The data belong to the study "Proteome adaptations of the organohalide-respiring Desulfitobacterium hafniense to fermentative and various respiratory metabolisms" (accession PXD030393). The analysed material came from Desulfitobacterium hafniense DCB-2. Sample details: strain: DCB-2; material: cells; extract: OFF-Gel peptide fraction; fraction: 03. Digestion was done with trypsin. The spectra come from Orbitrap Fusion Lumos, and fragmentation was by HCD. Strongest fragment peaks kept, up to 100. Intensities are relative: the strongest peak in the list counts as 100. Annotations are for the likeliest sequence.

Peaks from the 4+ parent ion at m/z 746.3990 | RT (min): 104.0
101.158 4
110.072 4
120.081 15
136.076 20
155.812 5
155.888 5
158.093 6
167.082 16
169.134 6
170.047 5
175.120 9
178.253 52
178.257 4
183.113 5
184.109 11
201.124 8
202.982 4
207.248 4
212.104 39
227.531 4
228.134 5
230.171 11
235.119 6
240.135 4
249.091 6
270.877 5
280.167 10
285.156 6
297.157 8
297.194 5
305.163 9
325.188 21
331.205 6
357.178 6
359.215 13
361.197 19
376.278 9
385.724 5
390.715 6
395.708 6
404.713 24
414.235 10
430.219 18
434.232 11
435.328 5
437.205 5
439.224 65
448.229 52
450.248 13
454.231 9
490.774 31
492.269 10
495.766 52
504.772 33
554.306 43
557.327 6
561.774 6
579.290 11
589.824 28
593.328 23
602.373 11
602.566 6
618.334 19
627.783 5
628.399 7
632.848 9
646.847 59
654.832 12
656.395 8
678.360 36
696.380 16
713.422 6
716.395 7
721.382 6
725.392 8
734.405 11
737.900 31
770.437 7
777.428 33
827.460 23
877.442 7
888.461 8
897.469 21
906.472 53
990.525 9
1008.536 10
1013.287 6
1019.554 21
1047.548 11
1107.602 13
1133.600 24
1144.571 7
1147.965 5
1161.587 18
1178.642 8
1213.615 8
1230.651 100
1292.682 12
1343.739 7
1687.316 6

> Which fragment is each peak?
175.120 -> y1+, 450.248 -> y3+, 579.290 -> y4+, 678.360 -> y5+, 777.428 -> y6+, 906.472 -> y7+, 1019.554 -> y8+, 1133.600 -> y9+, 1230.651 -> y10+, 1343.739 -> y11+, 359.215 -> b1+, 593.328 -> b3+, 721.382 -> b4+, 361.197 -> b4++, 404.713 -> b5++, 448.229 -> b6++, 1008.536 -> b7+, 504.772 -> b7++, 1107.602 -> b8+, 554.306 -> b8++, 1178.642 -> b9+, 589.824 -> b9++, 618.334 -> b10++, 1292.682 -> b11+, 646.847 -> b11++, 696.380 -> b12++, 158.093 -> y1-NH3+, 305.163 -> y2-NH3+, 888.461 -> y7-H2O+, 1213.615 -> y10-NH3+, 395.708 -> b5-H2O++, 877.442 -> b6-H2O+, 439.224 -> b6-H2O++, 990.525 -> b7-H2O+, 495.766 -> b7-H2O++, 737.900 -> b13-H2O++, 183.113 -> SI-H2O internal, 184.109 -> PN-CO internal, 201.124 -> SI internal, 212.104 -> PN internal, 228.134 -> NI internal, 235.119 -> PH internal, 249.091 -> TM[Oxidation] internal, 285.156 -> VAGG internal, 325.188 -> LPN internal, 357.178 -> NIE internal, 454.231 -> PNIE internal, 110.072 -> imm. H, 120.081 -> imm. F, 230.171 -> whole tag

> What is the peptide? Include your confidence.
1. [TMT6plex]-Q[Deamidated]PHQSSIVAGGVTM[Oxidation]LPNIEVVEQFR (99%)

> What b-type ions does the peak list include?
b1, b3, b4, b5, b6, b7, b8, b9, b10, b11 and b12.

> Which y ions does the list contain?
y1, y3, y4, y5, y6, y7, y8, y9, y10 and y11.

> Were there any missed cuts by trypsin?
None were missed.

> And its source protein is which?
Hydrogen:quinone oxidoreductase (Dhaf_2742, B8FWF6), residues 195 to 219.